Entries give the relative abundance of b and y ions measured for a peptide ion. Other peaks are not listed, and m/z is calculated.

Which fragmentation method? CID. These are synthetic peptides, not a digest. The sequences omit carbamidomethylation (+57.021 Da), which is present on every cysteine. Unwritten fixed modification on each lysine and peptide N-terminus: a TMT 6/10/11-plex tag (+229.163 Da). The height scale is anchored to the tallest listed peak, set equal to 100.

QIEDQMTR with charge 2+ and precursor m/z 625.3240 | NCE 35
<pre>
[276.167,1.0] "y(2)"
[358.229,15.0] "b(1)"
[390.171,2.0] "y(6)^2"
[407.207,1.0] "y(3)"
[471.313,8.0] "b(2)"
[535.266,94.0] "y(4)"
[600.355,19.0] "b(3)"
[650.293,12.0] "y(5)"
[715.382,100.0] "b(4)"
[779.335,6.0] "y(6)"
[843.441,12.0] "b(5)"
[892.419,16.0] "y(7)"
[974.481,10.0] "b(6)"
[1075.529,8.0] "b(7)"
</pre>

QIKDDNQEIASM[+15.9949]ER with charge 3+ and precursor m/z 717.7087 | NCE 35
<pre>
[358.229,5.0] "b(1)"
[361.679,1.0] "y(6)^2"
[414.789,5.0] "b(3)^2"
[471.313,5.0] "b(2)"
[472.302,45.0] "b(4)^2"
[529.816,100.0] "b(5)^2"
[538.229,3.0] "y(4)"
[586.837,6.0] "b(6)^2"
[609.266,4.0] "y(5)"
[650.867,15.0] "b(7)^2"
[771.930,12.0] "b(9)^2"
[807.449,16.0] "b(10)^2"
[840.907,3.0] "y(12)^2"
[851.393,9.0] "y(7)"
[897.449,7.0] "y(13)^2"
[924.482,2.0] "b(12)^2"
[943.598,2.0] "b(4)"
[979.451,4.0] "y(8)"
[989.004,18.0] "b(13)^2"
[1058.625,2.0] "b(5)"
[1093.494,22.0] "y(9)"
[1208.521,10.0] "y(10)"
[1323.548,1.0] "y(11)"
</pre>

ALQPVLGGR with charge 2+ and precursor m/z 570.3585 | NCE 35
<pre>
[175.119,5.0] "y(1)"
[289.162,17.0] "y(3)"
[301.207,27.0] "b(1)"
[402.246,5.0] "y(4)"
[414.291,36.0] "b(2)"
[501.314,3.0] "y(5)"
[542.350,100.0] "b(3)"
[598.367,58.0] "y(6)"
[639.403,3.0] "b(4)"
[726.426,31.0] "y(7)"
[738.471,35.0] "b(5)"
[839.510,39.0] "y(8)"
[851.555,36.0] "b(6)"
[908.577,9.0] "b(7)"
[965.598,13.0] "b(8)"
</pre>

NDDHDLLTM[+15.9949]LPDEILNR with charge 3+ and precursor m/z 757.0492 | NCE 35
<pre>
[289.162,2.0] "y(2)"
[344.213,1.0] "b(1)"
[356.167,2.0] "b(4)^2"
[402.246,5.0] "y(3)"
[459.240,6.0] "b(2)"
[515.330,5.0] "y(4)"
[574.267,7.0] "b(3)"
[609.313,2.0] "y(10)^2"
[644.373,10.0] "y(5)"
[650.806,40.0] "b(9)^2"
[665.855,2.0] "y(11)^2"
[707.348,56.0] "b(10)^2"
[711.326,4.0] "b(4)"
[722.397,1.0] "y(12)^2"
[813.388,4.0] "b(12)^2"
[826.353,6.0] "b(5)"
[848.440,1.0] "y(14)^2"
[856.452,100.0] "y(7)"
[877.909,7.0] "b(13)^2"
[905.954,4.0] "y(15)^2"
[934.451,9.0] "b(14)^2"
[939.437,6.0] "b(6)"
[963.467,3.0] "y(16)^2"
[969.536,20.0] "y(8)"
[990.993,9.0] "b(15)^2"
[1048.014,3.0] "b(16)^2"
[1052.521,11.0] "b(7)"
[1116.572,11.0] "y(9)"
[1153.569,3.0] "b(8)"
[1217.620,15.0] "y(10)"
[1330.703,4.0] "y(11)"
[1413.688,1.0] "b(10)"
</pre>

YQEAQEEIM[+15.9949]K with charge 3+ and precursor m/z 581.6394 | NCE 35
<pre>
[262.159,1.4] "y(2)^2"
[318.701,14.3] "y(3)^2"
[376.276,52.9] "y(1)"
[383.223,5.7] "y(4)^2"
[447.744,11.4] "y(5)^2"
[511.773,10.0] "y(6)^2"
[521.292,8.6] "b(2)"
[523.311,100.0] "y(2)"
[547.292,7.1] "y(7)^2"
[611.813,14.3] "y(8)^2"
[636.395,30.0] "y(3)"
[650.335,7.1] "b(3)"
[675.842,8.6] "y(9)^2"
[721.372,10.0] "b(4)"
[765.438,18.6] "y(4)"
[849.430,8.6] "b(5)"
[894.480,11.4] "y(5)"
[978.473,5.7] "b(6)"
[1022.539,2.9] "y(6)"
[1107.516,4.3] "b(7)"
</pre>

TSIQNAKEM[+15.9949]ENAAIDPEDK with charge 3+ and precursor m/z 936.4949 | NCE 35
<pre>
[376.276,17.7] "y(1)"
[418.250,1.5] "b(2)"
[491.303,5.9] "y(2)"
[531.334,1.5] "b(3)"
[601.317,4.4] "y(9)^2"
[659.393,2.9] "b(4)"
[665.838,5.9] "y(10)^2"
[717.398,100.0] "y(4)"
[739.408,2.9] "b(9)^2"
[773.435,2.9] "b(5)"
[803.929,2.9] "b(10)^2"
[832.425,13.2] "y(5)"
[844.473,2.9] "b(6)"
[860.951,4.4] "b(11)^2"
[896.469,10.3] "b(12)^2"
[945.509,4.4] "y(6)"
[988.530,8.8] "b(14)^2"
[1016.546,7.4] "y(7)"
[1018.025,2.9] "y(14)^2"
[1046.043,61.8] "b(15)^2"
[1087.583,2.9] "y(8)"
[1139.075,1.5] "y(16)^2"
[1159.091,2.9] "b(17)^2"
[1201.626,4.4] "y(9)"
[1216.604,16.2] "b(18)^2"
[1239.133,2.9] "y(18)^2"
[1330.669,2.9] "y(10)"
</pre>

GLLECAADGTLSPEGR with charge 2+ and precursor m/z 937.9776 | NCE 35
<pre>
[287.192,18.0] "b(1)"
[361.183,4.0] "y(3)"
[400.276,58.0] "b(2)"
[458.236,36.0] "y(4)"
[513.360,57.0] "b(3)"
[545.268,35.0] "y(5)"
[617.280,3.0] "y(12)^2"
[642.402,93.0] "b(4)"
[658.352,21.0] "y(6)"
[681.801,1.0] "y(13)^2"
[738.343,1.0] "y(14)^2"
[759.400,13.0] "y(7)"
[794.885,1.0] "y(15)^2"
[802.433,4.0] "b(5)"
[816.421,40.0] "y(8)"
[873.470,6.0] "b(6)"
[931.448,2.0] "y(9)"
[944.507,1.0] "b(7)"
[1002.485,17.0] "y(10)"
[1059.534,44.0] "b(8)"
[1073.522,18.0] "y(11)"
[1116.556,20.0] "b(9)"
[1217.603,39.0] "b(10)"
[1233.553,100.0] "y(12)"
[1330.687,33.0] "b(11)"
[1362.595,54.0] "y(13)"
[1417.719,50.0] "b(12)"
[1475.679,44.0] "y(14)"
[1514.772,4.0] "b(13)"
[1588.764,11.0] "y(15)"
[1643.815,25.0] "b(14)"
[1700.836,12.0] "b(15)"
</pre>